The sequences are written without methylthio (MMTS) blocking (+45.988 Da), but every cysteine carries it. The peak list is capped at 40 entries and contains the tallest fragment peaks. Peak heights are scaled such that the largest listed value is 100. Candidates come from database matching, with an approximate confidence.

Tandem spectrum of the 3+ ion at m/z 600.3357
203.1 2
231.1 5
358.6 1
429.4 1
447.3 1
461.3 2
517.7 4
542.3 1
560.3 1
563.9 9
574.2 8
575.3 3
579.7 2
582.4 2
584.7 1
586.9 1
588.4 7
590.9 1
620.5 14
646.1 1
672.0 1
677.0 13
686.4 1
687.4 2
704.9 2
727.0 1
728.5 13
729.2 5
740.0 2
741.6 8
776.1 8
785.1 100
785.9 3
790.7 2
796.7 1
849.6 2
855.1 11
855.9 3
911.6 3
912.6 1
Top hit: TESELLNALLSLKPDR
P(correct): 90%
Mods: none | Elemental formula: C78H135N21O27 | Mass error: +0.9 ppm | Matched intensity: 62% | Cleavages seen: 5 of 15 | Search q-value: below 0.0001 | Species: Bemisia tabaci | Neutral mass: 1797.985 Da
Ions assigned:
203.1 2 ?
231.1 5 b2
358.6 1 ?
429.4 1 ?
447.3 1 ?
461.3 2 ?
517.7 4 ?
542.3 1 ?
560.3 1 ?
563.9 9 y10²⁺
574.2 8 ?
575.3 3 ?
579.7 2 ?
582.4 2 ?
584.7 1 ?
586.9 1 ?
588.4 7 ?
590.9 1 ?
620.5 14 y11²⁺
646.1 1 ?
672.0 1 ?
677.0 13 y12²⁺
686.4 1 ?
687.4 2 ?
704.9 2 ?
727.0 1 ?
728.5 13 ?
729.2 5 ?
740.0 2 ?
741.6 8 y13²⁺
776.1 8 y14-H2O²⁺
785.1 100 y14²⁺
785.9 3 ?
790.7 2 ?
796.7 1 ?
849.6 2 ?
855.1 11 ?
855.9 3 ?
911.6 3 ?
912.6 1 ?

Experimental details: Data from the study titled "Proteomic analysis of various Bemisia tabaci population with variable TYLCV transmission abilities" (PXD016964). This one is from Bemisia tabaci. Experimental condition: material: whole adult insects; medium: cotton seedlings. Enzymatic digestion was performed using trypsin. The instrument in this experiment was LTQ Orbitrap Velos. Expect fragment mass errors of up to 0.5 m/z.